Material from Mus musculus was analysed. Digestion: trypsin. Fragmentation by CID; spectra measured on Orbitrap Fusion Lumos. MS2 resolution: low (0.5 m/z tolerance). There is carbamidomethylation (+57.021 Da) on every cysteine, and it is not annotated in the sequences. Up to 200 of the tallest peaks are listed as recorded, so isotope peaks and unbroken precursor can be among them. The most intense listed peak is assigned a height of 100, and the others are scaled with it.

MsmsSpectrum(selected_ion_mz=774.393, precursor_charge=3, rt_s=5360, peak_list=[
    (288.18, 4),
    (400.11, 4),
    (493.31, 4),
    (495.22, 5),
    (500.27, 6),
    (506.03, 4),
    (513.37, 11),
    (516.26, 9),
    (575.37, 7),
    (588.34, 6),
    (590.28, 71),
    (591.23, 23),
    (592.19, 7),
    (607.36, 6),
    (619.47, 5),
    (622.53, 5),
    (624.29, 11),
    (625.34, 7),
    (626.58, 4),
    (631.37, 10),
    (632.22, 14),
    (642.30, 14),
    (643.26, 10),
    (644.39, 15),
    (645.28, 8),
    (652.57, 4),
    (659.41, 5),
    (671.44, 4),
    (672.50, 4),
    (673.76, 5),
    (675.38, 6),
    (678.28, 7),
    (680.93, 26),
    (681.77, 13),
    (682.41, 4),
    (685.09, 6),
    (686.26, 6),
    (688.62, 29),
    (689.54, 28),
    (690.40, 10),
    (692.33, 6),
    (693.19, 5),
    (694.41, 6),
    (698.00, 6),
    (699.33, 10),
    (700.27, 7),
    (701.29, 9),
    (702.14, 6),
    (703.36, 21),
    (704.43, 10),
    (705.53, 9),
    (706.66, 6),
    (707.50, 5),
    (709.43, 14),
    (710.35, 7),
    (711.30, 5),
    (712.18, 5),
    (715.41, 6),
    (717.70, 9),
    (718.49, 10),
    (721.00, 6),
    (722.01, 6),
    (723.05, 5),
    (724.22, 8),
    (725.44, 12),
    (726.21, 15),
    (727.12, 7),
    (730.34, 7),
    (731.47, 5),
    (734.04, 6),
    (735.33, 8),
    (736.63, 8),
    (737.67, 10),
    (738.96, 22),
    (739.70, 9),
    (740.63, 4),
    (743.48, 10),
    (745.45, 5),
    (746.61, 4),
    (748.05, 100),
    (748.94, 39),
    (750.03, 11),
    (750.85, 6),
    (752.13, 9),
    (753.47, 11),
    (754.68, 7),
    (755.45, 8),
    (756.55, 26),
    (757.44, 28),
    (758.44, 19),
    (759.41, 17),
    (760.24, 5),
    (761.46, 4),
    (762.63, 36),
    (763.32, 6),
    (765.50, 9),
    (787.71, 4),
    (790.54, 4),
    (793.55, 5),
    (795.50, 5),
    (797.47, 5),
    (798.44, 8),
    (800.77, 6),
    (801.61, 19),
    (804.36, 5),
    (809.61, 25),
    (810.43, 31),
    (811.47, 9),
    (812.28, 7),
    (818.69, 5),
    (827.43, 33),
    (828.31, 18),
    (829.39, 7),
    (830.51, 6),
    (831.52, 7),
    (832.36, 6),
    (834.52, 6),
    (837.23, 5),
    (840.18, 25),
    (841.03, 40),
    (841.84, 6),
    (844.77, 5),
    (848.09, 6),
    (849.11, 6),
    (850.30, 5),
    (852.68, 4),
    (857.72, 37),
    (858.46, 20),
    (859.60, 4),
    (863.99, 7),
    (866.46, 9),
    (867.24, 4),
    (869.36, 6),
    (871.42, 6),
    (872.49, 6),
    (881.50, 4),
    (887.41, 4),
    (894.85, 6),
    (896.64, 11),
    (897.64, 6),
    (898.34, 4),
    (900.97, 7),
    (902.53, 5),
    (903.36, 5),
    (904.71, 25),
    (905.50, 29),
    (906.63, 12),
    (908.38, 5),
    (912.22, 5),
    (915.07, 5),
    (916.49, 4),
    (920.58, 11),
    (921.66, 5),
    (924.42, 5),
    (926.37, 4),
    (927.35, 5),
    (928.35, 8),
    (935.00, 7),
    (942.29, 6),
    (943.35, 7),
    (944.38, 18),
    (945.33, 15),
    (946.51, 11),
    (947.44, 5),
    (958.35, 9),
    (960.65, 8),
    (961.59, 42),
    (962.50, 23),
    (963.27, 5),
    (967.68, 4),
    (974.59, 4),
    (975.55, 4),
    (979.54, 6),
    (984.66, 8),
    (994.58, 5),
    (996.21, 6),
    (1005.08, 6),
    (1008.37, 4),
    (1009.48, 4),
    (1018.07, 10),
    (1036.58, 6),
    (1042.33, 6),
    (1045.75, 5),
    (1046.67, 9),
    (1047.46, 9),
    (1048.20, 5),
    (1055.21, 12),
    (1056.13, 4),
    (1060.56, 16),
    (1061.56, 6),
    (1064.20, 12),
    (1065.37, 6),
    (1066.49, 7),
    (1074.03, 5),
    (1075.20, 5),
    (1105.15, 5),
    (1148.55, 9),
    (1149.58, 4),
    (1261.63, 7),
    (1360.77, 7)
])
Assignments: 288.18 (y2), 513.37 (b5), 516.26 (y4), 624.29 (b6-H2O), 642.30 (b6), 644.39 (y5), 645.28 (y5+i), 699.33 (b7 or y11^2), 701.29 (b13^2), 748.05 (y12^2), 757.44 (y6), 810.43 (b8-NH3), 811.47 (b8-NH3+i), 827.43 (b8), 828.31 (b8+i), 920.58 (y7), 921.66 (y7+i), 924.42 (b9), 961.59 (y16^2)
Peptide matches:
  GQTLLEGQPWM[+15.9949]GSYLQDLLR: 0.99
Cleavages seen: 10 of 19; Protein's organism: Mus musculus; Neutral mass: 2320.157 Da; Residues the ladder does not order: G1-L4, G7-Q8, W10-S13, D17-L18, L19-R20